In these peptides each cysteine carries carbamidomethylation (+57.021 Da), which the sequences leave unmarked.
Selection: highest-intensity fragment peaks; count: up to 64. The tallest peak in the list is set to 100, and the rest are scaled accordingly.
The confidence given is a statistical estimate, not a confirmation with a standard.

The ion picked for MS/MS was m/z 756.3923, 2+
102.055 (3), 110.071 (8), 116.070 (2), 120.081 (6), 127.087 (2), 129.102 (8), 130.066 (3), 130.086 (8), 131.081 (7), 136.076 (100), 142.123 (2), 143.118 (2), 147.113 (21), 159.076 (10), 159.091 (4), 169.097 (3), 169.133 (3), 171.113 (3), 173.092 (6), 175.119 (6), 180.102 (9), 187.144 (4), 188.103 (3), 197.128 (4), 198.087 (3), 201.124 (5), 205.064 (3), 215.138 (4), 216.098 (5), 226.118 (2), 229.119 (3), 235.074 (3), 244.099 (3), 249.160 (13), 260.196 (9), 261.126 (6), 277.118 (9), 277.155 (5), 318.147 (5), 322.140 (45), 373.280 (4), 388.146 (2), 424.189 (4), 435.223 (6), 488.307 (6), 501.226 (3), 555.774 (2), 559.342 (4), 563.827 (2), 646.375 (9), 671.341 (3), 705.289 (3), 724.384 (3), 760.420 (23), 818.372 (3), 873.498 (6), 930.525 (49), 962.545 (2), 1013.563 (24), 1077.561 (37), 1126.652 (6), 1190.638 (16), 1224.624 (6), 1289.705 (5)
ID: SAYLM[Oxidation]GLNSADLIK
Reliability: 0.50
Other candidates: SAYLM[Oxidation]GLNSADLLK - 0.50
I/L variants: identical fragment masses.
Neutral mass: 1510.770 Da
Explained peaks (top candidate): 147.113 = y1 +K, 260.196 = y2 +I, 373.280 = y3 +L, 488.307 = y4 +D, 559.342 = y5 +A, 646.375 = y6 +S, 760.420 = y7 +N, 873.498 = y8 +L, 930.525 = y9 +G, 1077.561 = y10 +M[Oxidation], 1190.638 = y11 +L, 159.076 = b2 +SA, 322.140 = b3 +Y, 435.223 = b4 +L, 129.102 = y1-H2O, 130.086 = y1-NH3, 1013.563 = y10-CH4SO, 1289.705 = y12-CH4SO, 131.081 = a2, 143.118 = int(GL-CO), 171.113 = int(GL), 201.124 = int(DL-CO), 205.064 = int(M[Oxidation]G), 229.119 = int(DL), 249.160 = int(YL-CO), 261.126 = int(LM[Oxidation]), 277.155 = int(YL), 318.147 = int(LM[Oxidation]G), 388.146 = int(NSAD), 424.189 = int(YLM[Oxidation]), 136.076 = immonium Y

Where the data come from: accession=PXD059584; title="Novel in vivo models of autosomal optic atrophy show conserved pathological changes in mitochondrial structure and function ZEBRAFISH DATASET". Sample origin: Danio rerio. Experimental condition: material: larval heads. Protease used: trypsin. Measurements were performed with Q Exactive as the instrument. Multiply charged fragments may be listed at their singly charged m/z, since the data were charge-deconvoluted.